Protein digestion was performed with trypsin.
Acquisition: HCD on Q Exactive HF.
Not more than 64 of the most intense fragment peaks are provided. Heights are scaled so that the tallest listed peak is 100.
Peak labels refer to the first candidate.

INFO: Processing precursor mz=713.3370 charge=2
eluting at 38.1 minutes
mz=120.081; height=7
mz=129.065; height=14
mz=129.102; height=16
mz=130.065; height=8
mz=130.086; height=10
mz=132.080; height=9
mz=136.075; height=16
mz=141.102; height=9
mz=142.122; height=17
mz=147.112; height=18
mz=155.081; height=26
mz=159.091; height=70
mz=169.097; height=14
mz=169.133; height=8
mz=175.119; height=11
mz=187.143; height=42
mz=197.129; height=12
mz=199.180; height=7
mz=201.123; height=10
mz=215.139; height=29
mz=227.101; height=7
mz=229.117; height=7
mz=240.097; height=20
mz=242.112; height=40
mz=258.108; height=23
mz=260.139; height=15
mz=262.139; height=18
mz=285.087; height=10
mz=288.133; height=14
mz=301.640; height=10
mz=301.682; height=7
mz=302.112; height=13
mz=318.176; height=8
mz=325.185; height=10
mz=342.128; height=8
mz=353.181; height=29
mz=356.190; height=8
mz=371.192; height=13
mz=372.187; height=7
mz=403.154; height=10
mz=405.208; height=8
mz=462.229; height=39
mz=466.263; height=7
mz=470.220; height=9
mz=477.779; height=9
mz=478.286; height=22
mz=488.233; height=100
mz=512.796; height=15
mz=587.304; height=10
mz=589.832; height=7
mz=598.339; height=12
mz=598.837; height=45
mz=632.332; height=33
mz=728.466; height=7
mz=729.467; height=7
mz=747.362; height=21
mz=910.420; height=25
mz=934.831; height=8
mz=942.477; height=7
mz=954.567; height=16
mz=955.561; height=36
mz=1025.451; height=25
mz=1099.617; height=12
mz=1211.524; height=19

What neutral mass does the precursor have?
A neutral mass of 1424.659 Da follows from (m/z − 1.00728) × 2.

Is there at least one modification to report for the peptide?
No, none to report.

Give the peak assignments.
147.112 (y1), 318.176 (y3), 405.208 (y4), 462.229 (y5), 632.332 (y7), 747.362 (y8), 910.420 (y9), 1025.451 (y10), 1211.524 (y11), 215.139 (b2), 129.102 (y1-H2O), 130.086 (y1-NH3), 197.129 (b2-H2O), 187.143 (a2), 372.187 (internal IGSN), 136.075 (imm(Y)), 159.091 (imm(W))

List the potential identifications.
1. ITWDYDGIGSNGK - 99%